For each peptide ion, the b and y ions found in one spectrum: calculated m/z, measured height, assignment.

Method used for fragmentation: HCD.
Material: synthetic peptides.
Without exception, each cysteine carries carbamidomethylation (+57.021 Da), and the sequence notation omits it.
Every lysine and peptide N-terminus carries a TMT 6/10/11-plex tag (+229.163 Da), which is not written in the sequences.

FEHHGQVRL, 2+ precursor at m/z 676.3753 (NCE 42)
288.203  10 [y2]
355.209  5 [y6^2+]
377.239  44 [b1]
387.271  8 [y3]
390.703  27 [b4^2+]
419.214  47 [b5^2+]
483.243  55 [b6^2+]
506.281  100 [b2]
515.330  6 [y4]
532.777  8 [b7^2+]
572.352  34 [y5]
610.828  12 [b8^2+]
643.340  91 [b3]
709.410  41 [y6]
780.399  17 [b4]
837.421  9 [b5]
846.469  45 [y7]
965.479  8 [b6]
975.512  18 [y8]

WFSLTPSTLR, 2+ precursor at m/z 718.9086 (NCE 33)
175.119  74 [y1]
288.203  7 [y2]
389.251  9 [y3]
416.250  100 [b1]
476.283  2 [y4]
563.318  38 [b2]
573.336  28 [y5]
650.350  29 [b3]
674.383  24 [y6]
763.434  37 [b4]
787.467  15 [y7]
864.482  78 [b5]
874.499  36 [y8]
1021.568  67 [y9]
1048.567  8 [b7]
1149.614  10 [b8]
1262.698  9 [b9]

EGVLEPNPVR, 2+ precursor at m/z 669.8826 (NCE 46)
175.119  70 [y1]
274.187  3 [y2]
359.213  31 [b1]
371.240  28 [y3]
416.234  59 [b2]
485.283  3 [y4]
515.303  100 [b3]
582.336  70 [y5]
628.387  59 [b4]
711.378  3 [y6]
757.429  56 [b5]
824.462  4 [y7]
854.482  3 [b6]
968.525  10 [b7]
980.552  10 [y9]

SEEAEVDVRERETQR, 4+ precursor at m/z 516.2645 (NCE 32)
175.119  3 [y1]
345.188  3 [y5^2+]
358.532  100 [y8^3+]
396.874  2 [y9^3+]
404.225  1 [y3]
409.709  1 [y6^2+]
429.897  22 [y10^3+]
446.245  5 [b2]
496.590  8 [y12^3+]
510.597  1 [b11^3+]
533.268  1 [y4]
537.294  2 [y8^2+]
539.604  2 [y13^3+]
575.287  10 [b3]
587.294  1 [b13^3+]
594.808  3 [y9^2+]
629.980  3 [b14^3+]
644.342  2 [y10^2+]
646.325  6 [b4]
775.367  9 [b5]
989.462  13 [b7]

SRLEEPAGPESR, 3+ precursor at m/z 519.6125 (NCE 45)
175.119  54 [y1]
237.155  36 [b2^2+]
244.627  7 [y4^2+]
262.151  100 [y2]
273.138  2 [y5^2+]
293.697  4 [b3^2+]
317.202  9 [b1]
357.182  5 [y7^2+]
358.219  43 [b4^2+]
391.194  8 [y3]
422.740  50 [b5^2+]
473.303  6 [b2]
488.246  19 [y4]
506.785  27 [b7^2+]
535.296  64 [b8^2+]
545.268  50 [y5]
583.822  7 [b9^2+]
586.387  3 [b3]
616.305  49 [y6]
648.343  7 [b10^2+]
691.859  3 [b11^2+]
713.358  80 [y7]
842.400  10 [y8]
844.473  13 [b5]
971.443  7 [y9]
1012.562  4 [b7]
1069.584  14 [b8]
1084.527  7 [y10]

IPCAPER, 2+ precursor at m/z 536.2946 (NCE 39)
175.119  52 [y1]
343.254  72 [b1]
365.171  5 [y6^2+]
401.214  7 [y3]
440.307  1 [b2]
472.251  6 [y4]
600.338  11 [b3]
632.282  5 [y5]
671.375  21 [b4]
729.335  100 [y6]
897.470  7 [b6]

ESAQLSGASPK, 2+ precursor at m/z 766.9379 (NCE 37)
359.213  33 [b1]
376.276  19 [y1]
446.245  25 [b2]
473.328  100 [y2]
517.282  29 [b3]
560.361  29 [y3]
631.398  9 [y4]
645.341  66 [b4]
688.419  26 [y5]
775.451  45 [y6]
845.457  19 [b6]
888.535  21 [y7]
902.478  19 [b7]
973.515  28 [b8]
1016.594  10 [y8]
1060.547  27 [b9]
1087.631  6 [y9]
1157.600  2 [b10]
1174.663  12 [y10]